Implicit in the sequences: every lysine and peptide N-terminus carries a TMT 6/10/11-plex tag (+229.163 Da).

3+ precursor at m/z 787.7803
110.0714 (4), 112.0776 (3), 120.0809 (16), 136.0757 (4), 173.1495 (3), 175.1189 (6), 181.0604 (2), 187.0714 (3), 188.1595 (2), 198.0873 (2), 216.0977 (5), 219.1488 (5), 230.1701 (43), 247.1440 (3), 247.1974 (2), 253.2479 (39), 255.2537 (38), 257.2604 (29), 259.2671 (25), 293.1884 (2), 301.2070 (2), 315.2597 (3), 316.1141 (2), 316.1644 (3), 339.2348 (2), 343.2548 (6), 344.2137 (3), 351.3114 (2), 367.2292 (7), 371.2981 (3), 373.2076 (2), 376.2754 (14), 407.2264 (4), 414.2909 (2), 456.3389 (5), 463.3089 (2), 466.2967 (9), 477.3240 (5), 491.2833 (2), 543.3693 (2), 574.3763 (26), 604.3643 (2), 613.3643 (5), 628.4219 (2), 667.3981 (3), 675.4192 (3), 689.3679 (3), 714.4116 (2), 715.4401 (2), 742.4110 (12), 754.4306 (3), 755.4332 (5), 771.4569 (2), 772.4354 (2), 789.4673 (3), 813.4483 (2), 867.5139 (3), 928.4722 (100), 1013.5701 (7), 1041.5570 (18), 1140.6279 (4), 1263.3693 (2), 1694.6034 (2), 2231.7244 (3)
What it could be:
- HVFEADIVFVSVNTPTK (prob. 99%)
Chemical formula: C104[13C]8H175N23[15N]2O30
Theoretical neutral mass: 2360.3146 Da
Error: +1.9 ppm
Matched intensity: 57%
Cleavages seen: 13 of 16
Residues whose order the peaks leave open: F9-V12
Peak labels: imm. H at 110.0714 | imm. F at 120.0809 | AD internal at 187.0714 | NT-H2O internal at 198.0873 | NT internal at 216.0977 | VF-CO internal at 219.1488 | whole tag at 230.1701 | VF internal at 247.1440 | EAD internal at 316.1141 | a1 at 339.2348 | b1 at 367.2292 | y1 at 376.2754 | b5²⁺ at 407.2264 | b2 at 466.2967 | y2 at 477.3240 | y3 at 574.3763 | b3 at 613.3643 | y4 at 675.4192 | a4 at 714.4116 | b4 at 742.4110 | y5-H2O at 771.4569 | y5-NH3 at 772.4354 | y5 at 789.4673 | b5 at 813.4483 | b6 at 928.4722 | b7 at 1041.5570 | b8 at 1140.6279

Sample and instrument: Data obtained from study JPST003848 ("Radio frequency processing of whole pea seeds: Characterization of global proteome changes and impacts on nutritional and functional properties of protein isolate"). The sample originates from Lathyrus oleraceus subsp. oleraceus. Sample conditions: material: seed protein isolate. Digestion enzyme: trypsin. Spectrometer: Q Exactive.